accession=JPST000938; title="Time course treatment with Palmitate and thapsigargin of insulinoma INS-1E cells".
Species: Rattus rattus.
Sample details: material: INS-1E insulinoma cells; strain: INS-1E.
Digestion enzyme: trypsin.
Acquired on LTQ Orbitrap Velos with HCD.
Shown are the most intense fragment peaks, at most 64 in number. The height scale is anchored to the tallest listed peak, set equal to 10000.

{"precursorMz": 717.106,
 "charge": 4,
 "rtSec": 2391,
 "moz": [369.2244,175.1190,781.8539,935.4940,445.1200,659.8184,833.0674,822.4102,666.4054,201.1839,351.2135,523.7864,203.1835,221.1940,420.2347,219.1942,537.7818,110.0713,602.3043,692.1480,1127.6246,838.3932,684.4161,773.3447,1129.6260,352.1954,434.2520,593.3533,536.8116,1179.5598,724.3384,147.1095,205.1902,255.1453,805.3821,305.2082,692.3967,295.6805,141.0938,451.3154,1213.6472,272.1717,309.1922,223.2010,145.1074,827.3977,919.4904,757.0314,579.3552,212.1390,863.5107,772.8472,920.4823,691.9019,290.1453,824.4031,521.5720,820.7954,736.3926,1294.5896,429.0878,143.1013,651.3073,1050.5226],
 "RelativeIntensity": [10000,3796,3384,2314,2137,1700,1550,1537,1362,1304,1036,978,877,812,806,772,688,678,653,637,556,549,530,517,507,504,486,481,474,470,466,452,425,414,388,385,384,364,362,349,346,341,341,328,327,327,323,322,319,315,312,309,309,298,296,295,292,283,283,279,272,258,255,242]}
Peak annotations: 175.1190 -> y1 | 272.1717 -> y2 | 369.2244 -> y3 | 434.2520 -> b1 | 295.6805 -> b2^2+ | 537.7818 -> b6^2+ | 602.3043 -> b7^2+ | 659.8184 -> b8^2+ | 724.3384 -> b9^2+ | 781.8539 -> b10^2+ | 521.5720 -> b10^3+ | 838.3932 -> b11^2+ | 757.0314 -> b16^3+ | 833.0674 -> b18^3+ | 255.1453 -> y2-NH3 | 351.2135 -> y3-H2O | 352.1954 -> y3-NH3 | 822.4102 -> y7-H2O | 736.3926 -> b3-NH3 | 919.4904 -> b5-H2O | 920.4823 -> b5-NH3 | 651.3073 -> b8-NH3^2+ | 772.8472 -> b10-H2O^2+ | 773.3447 -> b10-NH3^2+ | 110.0713 -> H immonium | 305.2082 -> tag ion
Putative peptide: (itraq8)-ERYPSHEDEDLPPRNEIDPPR 99%
PTMs: an iTRAQ 8-plex tag on the N-terminus
Formula: C116[13C]7H189N36[15N]O42
Theoretical neutral mass: 2864.3996 Da
Matched intensity: 58%
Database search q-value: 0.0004
Residues whose order the peaks leave open: Y3-H6, P12-E16, I17-D18